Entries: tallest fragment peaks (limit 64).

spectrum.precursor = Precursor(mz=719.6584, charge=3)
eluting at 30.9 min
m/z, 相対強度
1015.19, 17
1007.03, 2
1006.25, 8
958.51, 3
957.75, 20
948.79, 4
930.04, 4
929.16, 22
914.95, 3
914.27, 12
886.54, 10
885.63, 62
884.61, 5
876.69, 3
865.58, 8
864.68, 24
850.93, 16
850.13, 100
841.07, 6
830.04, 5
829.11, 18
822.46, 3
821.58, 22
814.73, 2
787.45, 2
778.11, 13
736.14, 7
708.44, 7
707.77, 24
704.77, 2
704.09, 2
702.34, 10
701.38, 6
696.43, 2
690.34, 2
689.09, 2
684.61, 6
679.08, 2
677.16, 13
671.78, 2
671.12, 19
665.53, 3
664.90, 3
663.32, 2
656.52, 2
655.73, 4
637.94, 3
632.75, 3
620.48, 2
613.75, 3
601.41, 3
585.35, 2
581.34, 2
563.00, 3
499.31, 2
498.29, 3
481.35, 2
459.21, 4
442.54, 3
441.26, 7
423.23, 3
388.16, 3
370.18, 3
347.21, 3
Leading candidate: GADGSAGSEDADLSHWAGLGQR (0.99)
Formula: C88H133N29O35
Monoisotopic mass: 2155.9519 Da
Precursor error: +0.7 ppm
Share of listed intensity explained: 50%
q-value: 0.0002
Protein: NADH-quinone oxidoreductase subunit N (nuoN, P9WIW9)
Location: 394-415
Protein's organism: Mycobacterium tuberculosis
Neutral mass: 2155.953 Da
Stretches of unproven order: G1-A2, E9-A11, D12-H15, A17-R22
Assigned peaks: 850.13 -> y16++ | 885.63 -> y17++ | 821.58 -> y15++ | 929.16 -> y18++ | 957.75 -> y19++ | 1015.19 -> y20++ | 677.16 -> y20+++ or b15-H2O++ | 778.11 -> y14++ | 459.21 -> b6 | 370.18 -> b5-H2O | 601.41 -> y6 | 388.16 -> b5 | 620.48 -> y11++ | 787.45 -> y7

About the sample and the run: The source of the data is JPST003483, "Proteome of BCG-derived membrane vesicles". The sample comes from Mycobacterium tuberculosis variant bovis BCG. The protease used was trypsin. The mass spectrometer was LTQ Orbitrap Velos Pro. Fragment m/z values are accurate only to about 0.5.